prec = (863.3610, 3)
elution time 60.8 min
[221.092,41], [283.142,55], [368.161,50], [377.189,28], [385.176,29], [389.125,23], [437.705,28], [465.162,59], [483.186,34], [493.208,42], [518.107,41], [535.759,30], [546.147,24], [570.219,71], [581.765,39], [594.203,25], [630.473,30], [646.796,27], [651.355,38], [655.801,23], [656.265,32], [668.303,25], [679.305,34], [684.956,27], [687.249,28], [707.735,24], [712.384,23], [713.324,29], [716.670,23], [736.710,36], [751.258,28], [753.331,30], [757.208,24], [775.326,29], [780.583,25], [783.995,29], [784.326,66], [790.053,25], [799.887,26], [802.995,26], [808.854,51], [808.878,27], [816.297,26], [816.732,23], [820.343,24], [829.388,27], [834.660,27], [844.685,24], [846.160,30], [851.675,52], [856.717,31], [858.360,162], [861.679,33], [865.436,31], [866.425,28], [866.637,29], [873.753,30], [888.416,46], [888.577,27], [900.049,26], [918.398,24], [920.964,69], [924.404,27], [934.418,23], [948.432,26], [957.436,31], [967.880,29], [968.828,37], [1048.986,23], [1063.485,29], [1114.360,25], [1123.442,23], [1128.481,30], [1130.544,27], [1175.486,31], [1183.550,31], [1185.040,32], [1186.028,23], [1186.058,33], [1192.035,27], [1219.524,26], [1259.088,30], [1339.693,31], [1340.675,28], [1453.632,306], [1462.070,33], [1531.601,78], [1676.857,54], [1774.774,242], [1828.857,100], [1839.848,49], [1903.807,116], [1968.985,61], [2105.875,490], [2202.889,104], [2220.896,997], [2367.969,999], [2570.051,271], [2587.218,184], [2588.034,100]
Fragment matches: 493.208 y4+, 656.265 y5+ +Y, 581.765 y9++, 1219.524 y10+ +G, 1453.632 y12+ +PH, 808.854 y13++ +Y, 1774.774 y15+ +GT, 1903.807 y16+ +E, 2105.875 y18+ +SD, 2220.896 y19+ +D, 2367.969 y20+ +F, 221.092 b2+ +GY, 368.161 b3+ +F, 483.186 b4+ +D, 570.219 b5+ +S, 2202.889 y19-H2O+, 1175.486 y20-H2O++, 465.162 FDSD internal
Peptide candidates:
- GYFDSDEGTYPHGTELYYAC[Carbamidomethyl]DK - 0.99
Elemental formula: C115H154N26O41S
Calculated monoisotopic mass: 2587.0485 Da
Precursor error: +4.9 ppm
Backbone bonds with an ion: 12 of 21
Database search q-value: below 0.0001
Observed mass: 2587.061 Da
Residues whose order the peaks leave open: G1-Y2, G8-T9, P11-H12, T14-Y17, A19-K22

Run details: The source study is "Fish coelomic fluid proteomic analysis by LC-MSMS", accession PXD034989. Digestion was done with trypsin. The measurements were made on timsTOF Pro.